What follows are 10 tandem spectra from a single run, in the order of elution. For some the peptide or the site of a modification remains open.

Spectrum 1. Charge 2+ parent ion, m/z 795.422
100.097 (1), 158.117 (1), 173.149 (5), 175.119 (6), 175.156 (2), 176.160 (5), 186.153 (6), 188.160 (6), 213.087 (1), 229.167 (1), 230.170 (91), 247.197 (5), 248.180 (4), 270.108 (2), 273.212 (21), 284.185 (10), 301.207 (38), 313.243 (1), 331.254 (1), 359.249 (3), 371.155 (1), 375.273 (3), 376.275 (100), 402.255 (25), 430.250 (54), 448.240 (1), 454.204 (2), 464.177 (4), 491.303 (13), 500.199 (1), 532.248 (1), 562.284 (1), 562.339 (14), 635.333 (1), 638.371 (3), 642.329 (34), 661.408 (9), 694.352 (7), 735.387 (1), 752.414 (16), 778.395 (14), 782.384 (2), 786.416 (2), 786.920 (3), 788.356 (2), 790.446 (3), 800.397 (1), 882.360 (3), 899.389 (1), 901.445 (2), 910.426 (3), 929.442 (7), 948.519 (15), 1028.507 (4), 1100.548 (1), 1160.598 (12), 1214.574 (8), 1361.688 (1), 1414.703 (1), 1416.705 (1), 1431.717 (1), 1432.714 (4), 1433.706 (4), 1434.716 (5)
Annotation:
- 213.087: internal PD
- 230.170: intact tag
- 270.108: internal PDG
- 273.212: a1
- 301.207: b1
- 359.249: y1-NH3
- 371.155: internal PDGT
- 376.275: y1
- 402.255: a2
- 430.250: b2
- 491.303: y2
- 500.199: internal PDGTE
- 562.339: y3
- 642.329: b4
- 661.408: y4
- 782.384: b6-H2O
- 786.416: prec-H2O++
- 786.920: prec-H2O++ M+1
- 790.446: y5
- 800.397: b6
- 901.445: a7
- 929.442: b7
- 948.519: y7
- 1028.507: b8
- 1160.598: y9
- 1214.574: b10
Assignment: (+229.16)-AEPDGTEVADK(+229.16), probability 99%
Share of listed intensity explained: 77%
Precursor neutral mass: 1588.829 Da

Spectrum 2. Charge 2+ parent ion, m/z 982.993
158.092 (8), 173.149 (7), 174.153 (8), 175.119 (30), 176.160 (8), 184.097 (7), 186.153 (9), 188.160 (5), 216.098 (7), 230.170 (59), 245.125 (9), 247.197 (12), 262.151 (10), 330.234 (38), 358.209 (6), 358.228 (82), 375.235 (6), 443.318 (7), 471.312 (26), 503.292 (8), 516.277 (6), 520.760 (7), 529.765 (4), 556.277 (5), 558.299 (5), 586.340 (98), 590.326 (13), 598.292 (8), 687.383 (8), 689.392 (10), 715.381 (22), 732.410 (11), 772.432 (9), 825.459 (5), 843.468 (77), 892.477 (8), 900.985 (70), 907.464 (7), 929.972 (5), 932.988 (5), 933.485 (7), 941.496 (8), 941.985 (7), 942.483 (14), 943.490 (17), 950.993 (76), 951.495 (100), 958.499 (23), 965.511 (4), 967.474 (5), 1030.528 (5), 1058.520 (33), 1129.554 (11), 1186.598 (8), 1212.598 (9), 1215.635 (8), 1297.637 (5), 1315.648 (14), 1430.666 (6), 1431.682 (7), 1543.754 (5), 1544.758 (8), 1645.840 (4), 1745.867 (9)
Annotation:
- 158.092: y1-NH3
- 175.119: y1
- 230.170: intact tag
- 245.125: y2-NH3
- 262.151: y2
- 330.234: a1
- 358.209: y3-NH3
- 358.228: b1
- 375.235: y3
- 443.318: a2
- 471.312: b2
- 503.292: y4
- 556.277: b7-H2O++
- 586.340: b3
- 590.326: y5
- 687.383: a4
- 689.392: y6
- 715.381: b4
- 772.432: y7-CH4SO
- 843.468: y8-CH4SO
- 907.464: y8
- 943.490: b5
- 950.993: prec-CH4SO++
- 951.495: prec-CH4SO++ M+1
- 958.499: y9-CH4SO
- 1030.528: a6
- 1058.520: b6
- 1129.554: b7
- 1186.598: y10-CH4SO
- 1212.598: b8-CH4SO
- 1315.648: y11-CH4SO
- 1430.666: y12-CH4SO
- 1543.754: y13-CH4SO
- 1544.758: y13-CH4SO M+1
Assignment: (+229.16)-QLDEK(+100.02)DAM(+15.99)VSQLSR, probability 90%
Share of listed intensity explained: 76%
Protein: Myosin-4 (Myh4, Q5SX39)
Precursor neutral mass: 1963.971 Da

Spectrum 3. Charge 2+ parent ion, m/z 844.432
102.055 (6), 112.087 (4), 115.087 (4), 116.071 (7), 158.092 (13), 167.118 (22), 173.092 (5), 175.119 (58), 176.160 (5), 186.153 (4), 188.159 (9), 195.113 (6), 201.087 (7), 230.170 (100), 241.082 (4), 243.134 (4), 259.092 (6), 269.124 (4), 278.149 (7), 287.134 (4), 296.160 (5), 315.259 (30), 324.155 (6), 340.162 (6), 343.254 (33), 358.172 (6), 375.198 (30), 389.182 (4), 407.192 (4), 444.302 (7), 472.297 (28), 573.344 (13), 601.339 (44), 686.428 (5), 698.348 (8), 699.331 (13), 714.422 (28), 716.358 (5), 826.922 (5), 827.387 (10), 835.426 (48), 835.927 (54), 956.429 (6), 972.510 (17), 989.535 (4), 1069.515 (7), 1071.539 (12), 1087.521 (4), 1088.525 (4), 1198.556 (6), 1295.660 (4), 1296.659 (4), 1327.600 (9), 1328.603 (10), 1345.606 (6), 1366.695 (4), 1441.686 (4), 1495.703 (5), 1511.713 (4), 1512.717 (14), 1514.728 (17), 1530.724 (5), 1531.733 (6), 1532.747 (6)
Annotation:
- 102.055: Imm-E
- 112.087: Imm-R-NH3
- 158.092: y1-NH3
- 175.119: y1
- 230.170: intact tag
- 241.082: internal EQ(+0.98)-H2O
- 243.134: internal Q(+0.98)L
- 259.092: internal EQ(+0.98)
- 287.134: y2-NH3
- 315.259: a1
- 343.254: b1
- 444.302: a2
- 472.297: b2
- 573.344: a3
- 601.339: b3
- 686.428: a4
- 714.422: b4
- 835.426: prec-H2O++
- 835.927: prec-H2O++ M+1
- 956.429: y8-H2O
- 1069.515: y9-H2O
- 1087.521: y9
- 1088.525: y9 M+1
- 1198.556: y10-H2O
- 1327.600: y11-H2O
- 1328.603: y11-H2O M+1
- 1345.606: y11
- 1366.695: b10-H2O
Assignment: (+229.16)-LEQ(+0.98)LQGPQEMER, probability 40%
Precursor neutral mass: 1686.849 Da

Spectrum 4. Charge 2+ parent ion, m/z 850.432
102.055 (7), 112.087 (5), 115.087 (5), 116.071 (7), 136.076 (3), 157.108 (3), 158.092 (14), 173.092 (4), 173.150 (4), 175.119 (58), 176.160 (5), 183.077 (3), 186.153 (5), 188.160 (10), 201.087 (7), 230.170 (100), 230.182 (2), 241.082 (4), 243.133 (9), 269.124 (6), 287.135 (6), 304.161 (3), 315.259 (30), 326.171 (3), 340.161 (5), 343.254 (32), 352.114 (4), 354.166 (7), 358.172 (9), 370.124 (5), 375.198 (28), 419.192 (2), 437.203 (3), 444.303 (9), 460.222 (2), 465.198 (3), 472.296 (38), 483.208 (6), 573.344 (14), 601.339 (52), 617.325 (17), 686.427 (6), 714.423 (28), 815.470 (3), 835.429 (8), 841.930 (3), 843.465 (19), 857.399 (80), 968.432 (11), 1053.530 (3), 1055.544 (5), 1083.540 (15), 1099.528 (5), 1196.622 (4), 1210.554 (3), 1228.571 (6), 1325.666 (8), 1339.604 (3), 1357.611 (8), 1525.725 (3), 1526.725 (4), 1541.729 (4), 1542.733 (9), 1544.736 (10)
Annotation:
- 102.055: Imm-E
- 112.087: Imm-R-NH3
- 157.108: y1-H2O
- 158.092: y1-NH3
- 173.092: internal EA-CO
- 175.119: y1
- 183.077: internal EA-H2O
- 201.087: internal EA
- 230.170: intact tag
- 241.082: internal EE(-18.01)
- 243.133: internal EL
- 287.135: y2-NH3
- 304.161: y2
- 315.259: a1
- 343.254: b1
- 352.114: internal EE(-18.01)E-H2O
- 354.166: internal LEE(-18.01)
- 358.172: y3-NH3
- 370.124: internal EE(-18.01)E
- 375.198: y3
- 444.303: a2
- 472.296: b2
- 483.208: internal ELEE(-18.01)
- 573.344: a3
- 601.339: b3
- 617.325: y5
- 686.427: a4
- 714.423: b4
- 815.470: a5
- 843.465: b5
- 857.399: y7
- 968.432: y8-H2O
- 1055.544: a7
- 1083.540: b7
- 1099.528: y9
- 1196.622: b8
- 1210.554: y10-H2O
- 1228.571: y10
- 1325.666: b9
- 1339.604: y11-H2O
- 1357.611: y11
Assignment: (+229.16)-IEELEE(-18.01)EIEAER, probability 30%; or (+229.16)-IEELEE(-18.01)ELEAER, probability 30%; or (+229.16)-IEELEEE(-18.01)IEAER, probability 30%
Precursor neutral mass: 1698.849 Da

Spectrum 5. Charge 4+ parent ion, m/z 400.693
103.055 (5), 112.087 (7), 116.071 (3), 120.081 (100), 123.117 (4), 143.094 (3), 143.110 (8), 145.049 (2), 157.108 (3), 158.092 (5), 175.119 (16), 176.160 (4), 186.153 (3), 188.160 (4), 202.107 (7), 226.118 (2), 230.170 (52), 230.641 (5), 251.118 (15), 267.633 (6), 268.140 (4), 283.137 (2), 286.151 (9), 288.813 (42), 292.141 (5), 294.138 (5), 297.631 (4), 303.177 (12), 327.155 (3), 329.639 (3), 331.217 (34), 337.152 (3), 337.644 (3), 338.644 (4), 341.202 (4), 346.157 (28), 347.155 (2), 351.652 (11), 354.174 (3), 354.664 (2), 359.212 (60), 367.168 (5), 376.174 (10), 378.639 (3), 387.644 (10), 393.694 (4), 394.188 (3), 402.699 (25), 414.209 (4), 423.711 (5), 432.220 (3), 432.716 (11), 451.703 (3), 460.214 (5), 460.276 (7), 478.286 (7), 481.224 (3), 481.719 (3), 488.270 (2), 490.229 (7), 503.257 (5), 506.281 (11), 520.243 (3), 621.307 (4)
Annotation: no ion series assigned
Assignment: no confident match
Precursor neutral mass: 1598.743 Da

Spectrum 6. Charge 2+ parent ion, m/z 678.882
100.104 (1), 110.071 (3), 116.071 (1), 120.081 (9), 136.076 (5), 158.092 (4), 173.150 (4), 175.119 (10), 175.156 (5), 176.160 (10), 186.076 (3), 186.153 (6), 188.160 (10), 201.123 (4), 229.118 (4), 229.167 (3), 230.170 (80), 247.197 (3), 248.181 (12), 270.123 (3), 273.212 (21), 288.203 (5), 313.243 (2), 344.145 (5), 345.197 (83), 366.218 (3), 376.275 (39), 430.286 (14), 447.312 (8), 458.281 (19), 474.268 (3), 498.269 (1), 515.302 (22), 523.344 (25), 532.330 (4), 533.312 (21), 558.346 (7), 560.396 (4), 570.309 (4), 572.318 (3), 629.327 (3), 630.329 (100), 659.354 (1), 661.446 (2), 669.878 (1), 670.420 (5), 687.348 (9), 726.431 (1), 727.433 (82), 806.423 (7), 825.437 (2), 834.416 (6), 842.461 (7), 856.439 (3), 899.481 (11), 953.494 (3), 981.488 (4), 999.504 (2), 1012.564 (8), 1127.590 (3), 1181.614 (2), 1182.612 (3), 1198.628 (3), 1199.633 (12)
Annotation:
- 120.081: Imm-F
- 230.170: intact tag
- 345.197: b1
- 376.275: y1
- 430.286: a2
- 458.281: b2
- 498.269: y7-NH3++
- 515.302: b3
- 523.344: y2
- 630.329: b4
- 659.354: a5
- 669.878: prec-H2O++
- 687.348: b5
- 727.433: y4
- 806.423: a6
- 825.437: y5-NH3
- 834.416: b6
- 842.461: y5
- 899.481: y6
- 953.494: a7
- 981.488: b7
- 1012.564: y7
Assignment: (+229.16)-DLGN(+0.98)GFFK(+229.16), probability 99%
Share of listed intensity explained: 71%
Protein: RNA polymerase II-associated protein 3 (Rpap3, Q9D706)
Precursor neutral mass: 1355.749 Da

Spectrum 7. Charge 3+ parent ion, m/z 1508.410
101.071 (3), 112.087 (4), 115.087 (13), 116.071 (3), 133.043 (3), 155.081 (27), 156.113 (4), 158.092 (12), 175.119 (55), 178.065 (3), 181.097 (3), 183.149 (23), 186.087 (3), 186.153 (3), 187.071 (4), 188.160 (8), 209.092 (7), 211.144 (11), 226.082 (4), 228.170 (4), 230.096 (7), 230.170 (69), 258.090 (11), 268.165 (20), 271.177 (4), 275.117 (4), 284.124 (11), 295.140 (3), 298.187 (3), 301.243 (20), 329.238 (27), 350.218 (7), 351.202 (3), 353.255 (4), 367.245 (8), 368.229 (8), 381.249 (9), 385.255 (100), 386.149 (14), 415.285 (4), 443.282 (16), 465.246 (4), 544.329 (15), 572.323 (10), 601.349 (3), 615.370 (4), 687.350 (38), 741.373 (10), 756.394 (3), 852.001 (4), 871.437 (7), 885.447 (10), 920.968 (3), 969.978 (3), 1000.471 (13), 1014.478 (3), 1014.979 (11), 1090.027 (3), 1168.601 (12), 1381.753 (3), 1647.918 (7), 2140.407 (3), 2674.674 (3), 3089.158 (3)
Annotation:
- 101.071: Imm-Q
- 112.087: Imm-R-NH3
- 133.043: Imm-C(cam)
- 155.081: internal PG
- 158.092: y1-NH3
- 175.119: y1
- 183.149: internal PL-CO
- 186.087: internal GQ
- 187.071: internal EG
- 211.144: internal PL
- 230.096: internal PC(+57.02)-CO
- 230.170: intact tag
- 258.090: internal PC(+57.02)
- 268.165: internal PGL
- 271.177: y2-NH3
- 284.124: internal PGE
- 301.243: a1
- 329.238: b1
- 367.245: y3-H2O
- 368.229: y3-NH3
- 381.249: internal PGLL
- 385.255: y3
- 386.149: internal PC(+57.02)Q
- 415.285: a2
- 443.282: b2
- 544.329: a3
- 572.323: b3
- 687.350: b4
- 756.394: y6
- 871.437: b6-CH4SO
- 1000.471: b7-CH4SO
- 1168.601: y10
- 1647.918: y15
Assignment: (+229.16)-VNEDTM(+15.99)EPLRDSEGLC(+57.02)IPC(+57.02)QPGEPGLLVGQINQQDPLR with an M+3 precursor, probability 30%; or (+229.16)-VNEDTMEPLRDSEGLC(+57.02)IPC(+57.02)QP(+15.99)GEPGLLVGQINQQDPLR with an M+3 precursor, probability 25%
The site of the modification is ambiguous.
Precursor neutral mass: 4522.208 Da (M+3 peak)

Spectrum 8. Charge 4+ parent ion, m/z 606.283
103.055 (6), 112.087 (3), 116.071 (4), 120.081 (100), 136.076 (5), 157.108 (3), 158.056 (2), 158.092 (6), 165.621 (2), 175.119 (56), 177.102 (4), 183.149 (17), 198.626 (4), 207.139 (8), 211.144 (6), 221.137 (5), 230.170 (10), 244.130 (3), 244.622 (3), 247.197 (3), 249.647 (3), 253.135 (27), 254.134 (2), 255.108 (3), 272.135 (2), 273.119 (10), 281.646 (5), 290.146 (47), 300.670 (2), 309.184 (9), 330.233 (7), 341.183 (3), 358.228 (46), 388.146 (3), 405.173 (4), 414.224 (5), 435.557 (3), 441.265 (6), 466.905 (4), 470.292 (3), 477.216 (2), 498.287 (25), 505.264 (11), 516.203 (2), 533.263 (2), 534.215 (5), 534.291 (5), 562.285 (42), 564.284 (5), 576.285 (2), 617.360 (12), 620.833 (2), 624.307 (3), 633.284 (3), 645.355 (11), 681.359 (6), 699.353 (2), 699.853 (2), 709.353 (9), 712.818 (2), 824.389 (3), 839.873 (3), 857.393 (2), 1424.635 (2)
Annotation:
- 112.087: Imm-R-NH3
- 120.081: Imm-F
- 136.076: Imm-Y
- 157.108: y1-H2O
- 158.092: y1-NH3
- 175.119: y1
- 183.149: internal PL-CO
- 211.144: internal PL
- 230.170: intact tag
- 272.135: y2-H2O
- 273.119: y2-NH3
- 290.146: y2
- 330.233: a1
- 358.228: b1
- 388.146: y3-NH3
- 405.173: y3
- 441.265: b2-CH4SO
- 498.287: b3-CH4SO
- 505.264: b2
- 516.203: y4-H2O
- 534.215: y4
- 534.291: a3
- 562.285: b3
- 633.284: y5
- 645.355: b4-CH4SO
- 681.359: a4
- 709.353: b4
- 857.393: y14++
Assignment: (+229.16)-QM(+15.99)GFPLIYVEAEQVEDDR plus a calcium ion in place of two protons (+37.947 Da), site not determined, probability 90%
Protein: Puromycin-sensitive aminopeptidase (Npepps, Q11011)
Precursor neutral mass: 2421.103 Da

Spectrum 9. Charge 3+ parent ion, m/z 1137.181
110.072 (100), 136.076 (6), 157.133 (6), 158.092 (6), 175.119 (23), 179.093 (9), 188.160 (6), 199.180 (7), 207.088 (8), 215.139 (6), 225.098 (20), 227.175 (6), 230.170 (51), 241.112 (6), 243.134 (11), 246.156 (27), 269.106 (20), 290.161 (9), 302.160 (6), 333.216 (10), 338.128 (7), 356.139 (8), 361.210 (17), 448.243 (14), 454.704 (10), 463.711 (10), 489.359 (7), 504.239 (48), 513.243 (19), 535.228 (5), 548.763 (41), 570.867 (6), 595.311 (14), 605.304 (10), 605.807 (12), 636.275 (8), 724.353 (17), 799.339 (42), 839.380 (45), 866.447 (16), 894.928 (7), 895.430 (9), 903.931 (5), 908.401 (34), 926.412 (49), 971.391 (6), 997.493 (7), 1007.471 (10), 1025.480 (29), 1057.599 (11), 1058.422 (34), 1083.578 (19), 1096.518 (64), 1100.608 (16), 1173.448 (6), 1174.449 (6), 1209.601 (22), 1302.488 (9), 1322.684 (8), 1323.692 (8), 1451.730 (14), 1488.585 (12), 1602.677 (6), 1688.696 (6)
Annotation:
- 110.072: Imm-H
- 136.076: Imm-Y
- 158.092: y1-NH3
- 175.119: y1
- 199.180: internal IL-CO
- 207.088: internal HS-H2O
- 215.139: internal LE-CO
- 225.098: internal HS
- 227.175: internal IL
- 230.170: intact tag
- 241.112: internal MH-CO
- 243.134: internal LE
- 246.156: y2
- 269.106: internal MH
- 333.216: a1
- 338.128: internal MHS-H2O
- 356.139: internal MHS
- 361.210: b1
- 448.243: b2
- 535.228: y4
- 595.311: b3
- 636.275: y5
- 724.353: b4
- 799.339: y6
- 839.380: b5
- 894.928: b14-H2O++
- 895.430: b14-H2O++ M+1
- 903.931: b14++
- 908.401: b6-H2O
- 926.412: b6
- 971.391: y8
- 1007.471: b7-H2O
- 1025.480: b7
- 1058.422: y9
- 1096.518: b8
- 1173.448: y10
- 1174.449: y10 M+1
- 1209.601: b9
- 1302.488: y11
- 1322.684: b10
- 1323.692: b10 M+1
- 1451.730: b11
- 1488.585: y13
- 1688.696: y15
Assignment: (+229.16)-MSFEDSVAILEMHSLSVEDSGDYTC(+57.02)EAR with an M+2 precursor, probability 99%
Share of listed intensity explained: 75%
Protein: Titin (Ttn, A2ASS6)
Precursor neutral mass: 3408.521 Da (M+2 peak)

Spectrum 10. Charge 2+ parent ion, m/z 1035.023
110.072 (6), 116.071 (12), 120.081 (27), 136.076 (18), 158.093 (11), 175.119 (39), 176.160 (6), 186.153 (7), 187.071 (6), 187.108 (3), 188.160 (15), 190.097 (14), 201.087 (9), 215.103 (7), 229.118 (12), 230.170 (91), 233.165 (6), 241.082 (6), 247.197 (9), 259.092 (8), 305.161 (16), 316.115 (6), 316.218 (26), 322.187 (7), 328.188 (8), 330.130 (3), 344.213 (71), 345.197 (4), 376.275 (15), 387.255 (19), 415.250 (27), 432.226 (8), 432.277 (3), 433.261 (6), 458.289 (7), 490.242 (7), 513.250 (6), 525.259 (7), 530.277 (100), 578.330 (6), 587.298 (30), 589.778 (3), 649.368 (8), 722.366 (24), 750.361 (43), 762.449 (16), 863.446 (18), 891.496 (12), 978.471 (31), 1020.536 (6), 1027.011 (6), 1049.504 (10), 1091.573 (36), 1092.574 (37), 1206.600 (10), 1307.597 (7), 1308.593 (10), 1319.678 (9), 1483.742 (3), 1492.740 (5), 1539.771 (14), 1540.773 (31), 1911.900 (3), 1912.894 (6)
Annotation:
- 120.081: Imm-F
- 136.076: Imm-Y
- 158.093: y1-NH3
- 175.119: y1
- 187.071: internal AD
- 187.108: internal AE(+14.02)-CO
- 201.087: internal AE
- 215.103: internal AE(+14.02)
- 229.118: internal ID
- 230.170: intact tag
- 241.082: internal EE-H2O
- 259.092: internal EE
- 305.161: y2-NH3
- 316.115: internal DAE
- 316.218: a1
- 322.187: y2
- 328.188: internal LAE(+14.02)
- 330.130: internal AEE
- 344.213: b1
- 387.255: a2
- 415.250: b2
- 513.250: b3-NH3
- 530.277: b3
- 578.330: y4
- 587.298: b4
- 649.368: y5
- 722.366: a5
- 750.361: b5
- 762.449: y6
- 863.446: b6
- 891.496: y7
- 978.471: b7
- 1020.536: y8
- 1049.504: b8
- 1091.573: y9
- 1092.574: y9 M+1
- 1206.600: y10
- 1307.597: b10
- 1308.593: b10 M+1
- 1319.678: y11
- 1539.771: y13
Assignment: (+229.16)-NADGYIDAEELAE(+14.02)IFR, probability 90%
Share of listed intensity explained: 82%
Protein: Troponin C, skeletal muscle (Tnnc2, P20801)
Precursor neutral mass: 2068.031 Da

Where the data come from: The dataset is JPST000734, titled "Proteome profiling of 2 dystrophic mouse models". Species: Mus musculus. Recorded for this sample: strain: C57BL/6 background; material: tibialis anterior muscle; health: mixed: healthy and Duchenne muscular dystrophy models; time: 16 weeks of age; multiplexed genotypes: wild type, mdx, mdx52 (3 mice each); fraction: IEF fraction 09. The proteins were cleaved with trypsin. Which instrument and fragmentation? Q Exactive and HCD.